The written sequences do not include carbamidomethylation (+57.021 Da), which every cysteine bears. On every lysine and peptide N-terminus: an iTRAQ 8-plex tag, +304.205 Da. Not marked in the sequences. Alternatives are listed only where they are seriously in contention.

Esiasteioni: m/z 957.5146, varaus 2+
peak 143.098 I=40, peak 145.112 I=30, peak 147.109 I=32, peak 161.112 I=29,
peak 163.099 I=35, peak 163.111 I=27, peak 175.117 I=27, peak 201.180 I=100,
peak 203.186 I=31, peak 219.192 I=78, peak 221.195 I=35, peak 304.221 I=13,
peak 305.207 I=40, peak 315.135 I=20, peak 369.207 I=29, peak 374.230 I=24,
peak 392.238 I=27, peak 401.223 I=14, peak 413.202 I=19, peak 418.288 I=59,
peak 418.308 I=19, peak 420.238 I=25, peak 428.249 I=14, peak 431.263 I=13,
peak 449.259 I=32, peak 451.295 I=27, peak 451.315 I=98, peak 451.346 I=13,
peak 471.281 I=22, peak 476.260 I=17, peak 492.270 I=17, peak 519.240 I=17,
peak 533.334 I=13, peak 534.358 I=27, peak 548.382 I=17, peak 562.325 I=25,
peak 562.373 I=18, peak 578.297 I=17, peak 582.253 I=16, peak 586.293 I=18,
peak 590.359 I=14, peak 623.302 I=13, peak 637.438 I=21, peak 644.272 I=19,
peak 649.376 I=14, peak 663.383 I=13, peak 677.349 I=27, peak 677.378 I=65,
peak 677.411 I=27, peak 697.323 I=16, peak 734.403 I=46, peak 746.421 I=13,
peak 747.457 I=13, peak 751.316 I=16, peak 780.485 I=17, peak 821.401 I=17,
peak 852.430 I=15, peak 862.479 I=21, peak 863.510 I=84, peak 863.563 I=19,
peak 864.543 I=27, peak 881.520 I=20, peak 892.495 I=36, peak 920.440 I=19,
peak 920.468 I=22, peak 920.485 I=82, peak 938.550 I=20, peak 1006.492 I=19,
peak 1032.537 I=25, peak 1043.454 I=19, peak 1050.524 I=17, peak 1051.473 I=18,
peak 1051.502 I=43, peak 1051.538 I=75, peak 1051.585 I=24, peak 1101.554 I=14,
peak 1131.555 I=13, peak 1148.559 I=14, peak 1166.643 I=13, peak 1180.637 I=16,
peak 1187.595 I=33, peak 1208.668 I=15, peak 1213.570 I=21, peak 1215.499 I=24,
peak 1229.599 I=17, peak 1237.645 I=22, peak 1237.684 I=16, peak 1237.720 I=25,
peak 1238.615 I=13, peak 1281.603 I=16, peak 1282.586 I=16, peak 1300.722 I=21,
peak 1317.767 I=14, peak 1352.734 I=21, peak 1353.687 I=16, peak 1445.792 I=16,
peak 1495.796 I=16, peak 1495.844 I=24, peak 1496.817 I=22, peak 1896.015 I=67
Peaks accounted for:
m/z 392.238: b1
m/z 413.202: internal PESV
m/z 431.263: b2-H2O
m/z 449.259: b2
m/z 451.315: y1
m/z 534.358: a3
m/z 649.376: a4
m/z 677.378: b4
m/z 734.403: b5
m/z 863.510: y5
m/z 920.485: b6
m/z 1051.502: b7
m/z 1148.559: b8
m/z 1180.637: y7
m/z 1237.645: y8
Peptide candidates:
* SGLDGWMPESVK: 99%
Formula: C71[13C]14H136N20[15N]2O25S | Monoisotopic mass: 1913.0178 Da | Error: -1.7 ppm | Share of listed intensity explained: 23% | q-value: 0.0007

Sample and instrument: Derived from Arachis hypogaea. Sample conditions: run type: fraction series; material: shell; extract: high-pH reversed-phase peptide fraction; itraq channels: mixed treatment conditions. Proteins were digested with trypsin. Mass spectrometer: TripleTOF 5600.